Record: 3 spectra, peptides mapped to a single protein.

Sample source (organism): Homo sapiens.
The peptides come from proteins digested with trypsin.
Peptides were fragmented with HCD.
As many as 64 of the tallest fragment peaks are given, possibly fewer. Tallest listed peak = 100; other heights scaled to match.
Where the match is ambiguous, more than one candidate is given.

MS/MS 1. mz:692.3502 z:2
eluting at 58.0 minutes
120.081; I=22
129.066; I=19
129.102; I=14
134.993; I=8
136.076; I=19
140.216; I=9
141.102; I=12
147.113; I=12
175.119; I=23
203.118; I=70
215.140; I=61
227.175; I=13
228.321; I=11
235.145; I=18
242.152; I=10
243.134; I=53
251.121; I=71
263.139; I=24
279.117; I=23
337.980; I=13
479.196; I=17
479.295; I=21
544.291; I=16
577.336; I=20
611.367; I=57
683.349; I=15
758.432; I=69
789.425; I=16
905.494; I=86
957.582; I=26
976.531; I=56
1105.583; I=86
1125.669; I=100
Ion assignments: 175.119 y(1) +R; 611.367 y(5); 758.432 y(6) +F; 905.494 y(7) +F; 976.531 y(8) +A; 1105.583 y(9) +E; 279.117 b(2) +FM; 479.196 b(4) +EA; 544.291 y(9)-H2O 2+; 251.121 a(2); 683.349 prec-H2O 2+; 120.081 imm F
ID: FMEAFFSHVLR (confident)

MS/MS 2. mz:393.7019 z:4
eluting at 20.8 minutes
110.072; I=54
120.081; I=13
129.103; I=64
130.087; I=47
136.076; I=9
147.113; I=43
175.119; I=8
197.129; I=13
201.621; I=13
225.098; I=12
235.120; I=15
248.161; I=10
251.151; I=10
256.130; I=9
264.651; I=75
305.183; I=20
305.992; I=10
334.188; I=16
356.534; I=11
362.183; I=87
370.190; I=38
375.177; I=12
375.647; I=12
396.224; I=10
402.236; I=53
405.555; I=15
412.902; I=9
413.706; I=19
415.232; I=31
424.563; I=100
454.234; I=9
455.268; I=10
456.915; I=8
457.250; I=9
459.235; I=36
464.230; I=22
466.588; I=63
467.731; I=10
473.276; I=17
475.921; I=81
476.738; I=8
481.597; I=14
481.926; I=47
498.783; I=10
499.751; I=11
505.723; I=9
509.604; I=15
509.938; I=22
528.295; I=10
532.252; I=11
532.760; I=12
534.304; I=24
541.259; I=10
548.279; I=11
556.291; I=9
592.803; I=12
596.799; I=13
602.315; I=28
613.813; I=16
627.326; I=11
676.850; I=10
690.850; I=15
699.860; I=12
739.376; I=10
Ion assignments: 147.113 y(1) +K; 248.161 y(2) +T; 305.183 y(3) +G; 402.236 y(4) +P; 201.621 y(4) 2+; 473.276 y(5) +A; 602.315 y(6) +E; 739.376 y(7) +H; 370.190 y(7) 2+; 413.706 y(8) 2+ +S; 464.230 y(9) 2+ +T; 499.751 y(10) 2+ +A; 548.279 y(11) 2+ +P; 596.799 y(12) 2+ +P; 129.103 y(1)-H2O; 130.087 y(1)-NH3; 455.268 y(5)-H2O; 362.183 b(3)-H2O; 459.235 b(4)-H2O; 556.291 b(5)-H2O; 627.326 b(6)-H2O; 476.738 b(9)-H2O 2+; 541.259 b(10)-H2O 2+; 256.130 int(PGT); 454.234 int(PPATS); 110.072 imm H
ID: ELHPPATSHEAPGTK (confident)

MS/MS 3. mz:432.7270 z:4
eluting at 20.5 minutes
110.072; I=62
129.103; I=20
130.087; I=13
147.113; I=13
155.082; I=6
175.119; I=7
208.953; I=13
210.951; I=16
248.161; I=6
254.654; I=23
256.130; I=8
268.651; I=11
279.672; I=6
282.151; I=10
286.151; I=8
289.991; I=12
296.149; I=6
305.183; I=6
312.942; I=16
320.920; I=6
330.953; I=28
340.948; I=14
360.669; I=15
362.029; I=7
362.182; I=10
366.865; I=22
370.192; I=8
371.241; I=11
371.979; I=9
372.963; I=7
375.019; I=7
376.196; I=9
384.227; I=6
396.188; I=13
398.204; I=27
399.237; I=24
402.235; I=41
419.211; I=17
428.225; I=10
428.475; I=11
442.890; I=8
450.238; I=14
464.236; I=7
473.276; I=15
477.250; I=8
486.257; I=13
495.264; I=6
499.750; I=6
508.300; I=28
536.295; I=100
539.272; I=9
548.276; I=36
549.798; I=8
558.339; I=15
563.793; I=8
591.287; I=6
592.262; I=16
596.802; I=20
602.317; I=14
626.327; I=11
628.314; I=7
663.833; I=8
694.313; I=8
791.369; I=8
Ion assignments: 147.113 y(1) +K; 248.161 y(2) +T; 305.183 y(3) +G; 402.235 y(4) +P; 473.276 y(5) +A; 602.317 y(6) +E; 370.192 y(7) 2+ +H; 464.236 y(9) 2+ +TS; 499.750 y(10) 2+ +A; 548.276 y(11) 2+ +P; 596.802 y(12) 2+ +P; 398.204 y(12) 3+; 286.151 b(2) +RE; 399.237 b(3) +L; 536.295 b(4) +H; 268.651 b(4) 2+; 495.264 b(9) 2+; 563.793 b(10) 2+ +H; 376.196 b(10) 3+; 628.314 b(11) 2+ +E; 419.211 b(11) 3+; 663.833 b(12) 2+ +A; 442.890 b(12) 3+; 129.103 y(1)-H2O; 130.087 y(1)-NH3; 384.227 y(4)-H2O; 539.272 y(11)-H2O 2+; 486.257 b(9)-H2O 2+; 371.241 a(3); 508.300 a(4); 428.225 prec-H2O 4+; 155.082 int(PG); 256.130 int(PGT); 477.250 int(ELHP); 591.287 int(PPATSH); 110.072 imm H; 428.475 prec-H2O 4+ 13C
ID: RELHPPATSHEAPGTK (confident)

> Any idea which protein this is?
Leucine-rich repeat-containing protein 41 (LRRC41, Q15345).

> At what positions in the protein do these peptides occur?
FMEAFFSHVLR (128-138), RELHPPATSHEAPGTK (340-355), ELHPPATSHEAPGTK (341-355).

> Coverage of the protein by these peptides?
27 of its 812 residues (3%).